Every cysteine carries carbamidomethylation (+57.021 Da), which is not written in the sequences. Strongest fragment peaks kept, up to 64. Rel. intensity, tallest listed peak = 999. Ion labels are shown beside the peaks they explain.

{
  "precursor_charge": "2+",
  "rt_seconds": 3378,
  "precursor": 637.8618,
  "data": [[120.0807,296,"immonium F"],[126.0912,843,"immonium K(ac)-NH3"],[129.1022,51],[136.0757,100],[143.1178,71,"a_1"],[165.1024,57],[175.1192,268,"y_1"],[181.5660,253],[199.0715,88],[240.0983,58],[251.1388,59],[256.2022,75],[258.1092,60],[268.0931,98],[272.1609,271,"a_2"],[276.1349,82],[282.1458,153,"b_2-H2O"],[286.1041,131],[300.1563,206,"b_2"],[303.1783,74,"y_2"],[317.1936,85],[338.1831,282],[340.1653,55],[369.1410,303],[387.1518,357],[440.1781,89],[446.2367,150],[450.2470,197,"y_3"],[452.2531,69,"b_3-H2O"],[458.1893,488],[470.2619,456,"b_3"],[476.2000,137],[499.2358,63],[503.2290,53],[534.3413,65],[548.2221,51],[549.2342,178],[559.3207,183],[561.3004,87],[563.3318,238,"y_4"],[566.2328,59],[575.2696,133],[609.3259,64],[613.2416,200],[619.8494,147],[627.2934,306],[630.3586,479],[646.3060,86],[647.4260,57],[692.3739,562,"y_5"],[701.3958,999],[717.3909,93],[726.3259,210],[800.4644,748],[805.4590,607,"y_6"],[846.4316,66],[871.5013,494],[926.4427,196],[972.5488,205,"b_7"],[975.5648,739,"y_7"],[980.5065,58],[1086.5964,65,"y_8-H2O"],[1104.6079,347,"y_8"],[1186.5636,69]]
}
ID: K(ac)EK(ac)IELFQR - 90%
PTMs: acetylation on K1 and acetylation on K3
Elemental formula: C58H95N15O17
Theoretical neutral mass: 1273.7030 Da
Precursor mass error: +4.7 ppm
Matched intensity: 41%
Backbone bonds with an ion: 8 of 8
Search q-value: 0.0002
Species: Saccharomyces cerevisiae
Measured neutral mass: 1273.709 Da
Order not shown by the fragments: none

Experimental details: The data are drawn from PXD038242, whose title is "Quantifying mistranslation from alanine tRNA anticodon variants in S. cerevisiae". The sample was sourced from Saccharomyces cerevisiae. Experimental condition: material: cells; medium: medium lacking leucine and uracil. Digestion was done with trypsin. Spectra were acquired by HCD fragmentation; the instrument was Orbitrap Eclipse.